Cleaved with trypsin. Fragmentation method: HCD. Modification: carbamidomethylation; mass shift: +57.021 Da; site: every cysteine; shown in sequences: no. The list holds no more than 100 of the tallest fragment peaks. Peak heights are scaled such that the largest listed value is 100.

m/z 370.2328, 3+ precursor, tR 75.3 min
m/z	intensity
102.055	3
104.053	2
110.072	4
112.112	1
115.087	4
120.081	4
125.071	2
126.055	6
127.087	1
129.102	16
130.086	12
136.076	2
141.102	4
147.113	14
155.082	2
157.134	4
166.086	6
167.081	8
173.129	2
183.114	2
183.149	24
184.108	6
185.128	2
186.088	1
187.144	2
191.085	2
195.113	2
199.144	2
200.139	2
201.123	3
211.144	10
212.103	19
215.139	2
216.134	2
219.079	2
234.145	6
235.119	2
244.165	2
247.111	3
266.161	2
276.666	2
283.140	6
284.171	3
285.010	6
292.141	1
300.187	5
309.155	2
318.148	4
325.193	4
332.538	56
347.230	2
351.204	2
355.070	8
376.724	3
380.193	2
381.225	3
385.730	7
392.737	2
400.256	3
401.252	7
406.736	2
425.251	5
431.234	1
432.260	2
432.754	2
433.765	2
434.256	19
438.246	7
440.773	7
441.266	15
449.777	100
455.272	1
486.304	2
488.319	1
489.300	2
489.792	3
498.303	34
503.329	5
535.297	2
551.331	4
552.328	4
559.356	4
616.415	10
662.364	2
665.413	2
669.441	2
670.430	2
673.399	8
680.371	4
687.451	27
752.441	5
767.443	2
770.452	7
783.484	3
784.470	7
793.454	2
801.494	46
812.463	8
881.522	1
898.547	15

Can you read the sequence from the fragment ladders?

A precursor at m/z 370.2328 with charge 3+ means a neutral mass of 1107.677 Da.

Here is the y series, read from the C-terminus and starting from water plus a proton (19.018):
y1 147.113: +128.095 = K
y2 234.145: +87.032 = S
y3 347.230: +113.085 = L/I
y4 503.329: +156.099 = R
y5 616.415: +113.086 = L/I
y6 687.451: +71.036 = A
y7 801.494: +114.043 = N
y8 898.547: +97.053 = P
Intact peptide (MH+) less the final y ion: 210.14 = a gap that fits L/I + P (order open)

These steps get as far as [210.14 Da]PNALRLSK, leaving the gaps open. L = Leu or Ile.

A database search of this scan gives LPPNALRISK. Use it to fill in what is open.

Gap 210.14 -> LP (210.137)
Peptide mass: 1107.676 Da (calculated).

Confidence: secure
Matched peaks: 147.113 y1 +K, 234.145 y2 +S, 347.230 y3 +I, 503.329 y4 +R, 616.415 y5 +L, 687.451 y6 +A, 801.494 y7 +N, 401.252 y7²⁺, 898.547 y8 +P, 449.777 y8²⁺, 300.187 y8³⁺, 498.303 y9²⁺ +P, 332.538 y9³⁺, 211.144 b2 +LP, 129.102 y1-H2O, 130.086 y1-NH3, 216.134 y2-H2O, 486.304 y4-NH3, 669.441 y6-H2O, 670.430 y6-NH3, 783.484 y7-H2O, 784.470 y7-NH3, 392.737 y7-NH3²⁺, 881.522 y8-NH3, 440.773 y8-H2O²⁺, 441.266 y8-NH3²⁺, 489.300 y9-H2O²⁺, 489.792 y9-NH3²⁺, 183.149 a2, 157.134 int(AL-CO), 173.129 int(IS-CO), 183.114 int(IS-H2O), 184.108 int(PN-CO), 185.128 int(AL), 186.088 int(NA), 195.113 int(PP), 201.123 int(IS), 212.103 int(PN), 283.140 int(PNA), 309.155 int(PPN), 380.193 int(PPNA), 455.272 int(NALR), 552.328 int(PNALR), 665.413 int(PNALRI)